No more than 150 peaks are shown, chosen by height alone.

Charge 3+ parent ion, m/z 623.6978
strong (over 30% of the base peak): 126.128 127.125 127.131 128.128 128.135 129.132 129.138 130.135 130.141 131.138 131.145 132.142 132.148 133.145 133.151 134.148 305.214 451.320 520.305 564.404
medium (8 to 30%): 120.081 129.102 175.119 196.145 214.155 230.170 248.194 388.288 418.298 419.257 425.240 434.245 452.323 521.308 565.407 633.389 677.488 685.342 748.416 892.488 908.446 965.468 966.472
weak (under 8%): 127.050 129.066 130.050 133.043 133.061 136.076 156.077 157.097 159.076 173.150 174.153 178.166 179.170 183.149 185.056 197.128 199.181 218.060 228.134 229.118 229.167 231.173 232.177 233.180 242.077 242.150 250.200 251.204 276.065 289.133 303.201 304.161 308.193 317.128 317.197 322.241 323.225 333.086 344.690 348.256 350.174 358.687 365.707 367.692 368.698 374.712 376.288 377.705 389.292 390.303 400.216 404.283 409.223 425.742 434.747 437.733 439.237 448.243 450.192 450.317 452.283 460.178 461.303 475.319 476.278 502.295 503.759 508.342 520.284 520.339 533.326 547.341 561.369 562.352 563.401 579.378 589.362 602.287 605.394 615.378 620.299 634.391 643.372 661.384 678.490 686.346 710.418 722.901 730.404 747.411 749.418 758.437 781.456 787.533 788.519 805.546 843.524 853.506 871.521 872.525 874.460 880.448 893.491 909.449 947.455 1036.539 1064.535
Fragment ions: 451.32 y1+ +K(+304.21), 564.40 y2+ +L, 677.49 y3+ +I, 805.55 y4+ +Q, 419.26 b1+ +(+304.21)-N, 520.31 b2+ +T, 633.39 b3+ +L, 748.42 b4+ +D, 908.45 b5+ +C(+57.02), 965.47 b6+ +G, 1064.54 b7+ +V, 787.53 y4-H2O+, 788.52 y4-NH3+, 502.30 b2-H2O+, 615.38 b3-H2O+, 730.40 b4-H2O+, 947.46 b6-H2O+, 605.39 a3+, 880.45 a5+, 1036.54 a7+, 129.10 int. GV-CO, 157.10 int. GV, 214.16 int. QI-CO, 218.06 int. C(+57.02)G, 228.13 int. VQ, 229.12 int. LD, 242.15 int. QI, 276.07 int. DC(+57.02), 317.13 int. C(+57.02)GV, 333.09 int. DC(+57.02)G, 133.04 Imm-C(cam), 305.21 tag ion, 126.13 reporter ion, 127.13 reporter ion, 127.13 reporter ion, 128.13 reporter ion, 128.14 reporter ion, 129.13 reporter ion, 129.14 reporter ion, 130.14 reporter ion, 130.14 reporter ion, 131.14 reporter ion, 131.15 reporter ion, 132.14 reporter ion, 132.15 reporter ion, 133.15 reporter ion, 133.15 reporter ion, 134.15 reporter ion, 452.32 y1+ 13C, 521.31 b2+ 13C, 565.41 y2+ 13C, 634.39 b3+ 13C, 678.49 y3+ 13C, 749.42 b4+ 13C, 909.45 b5+ 13C, 966.47 b6+ 13C
Sequences that fit:
  (+304.21)-NTLDC(+57.02)GVQILK(+304.21), confident
Modified residues: a TMTpro tag on the N-terminus, carbamidomethylation on C5 and a TMTpro tag on K11
Theoretical neutral mass: 1868.0687 Da
Intensity explained: 73%
Cleavages seen: 10 of 10
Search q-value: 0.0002
Protein: Tricarboxylate transport protein, mitochondrial (Slc25a1, P32089)
Position in protein: 258-268
Measured neutral mass: 1868.072 Da

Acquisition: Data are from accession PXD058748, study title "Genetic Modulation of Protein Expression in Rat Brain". The sample comes from Rattus norvegicus. Sample details: material: whole brain. Peptides were produced with trypsin as the protease. Mass spectrometer Orbitrap Fusion, fragmentation HCD.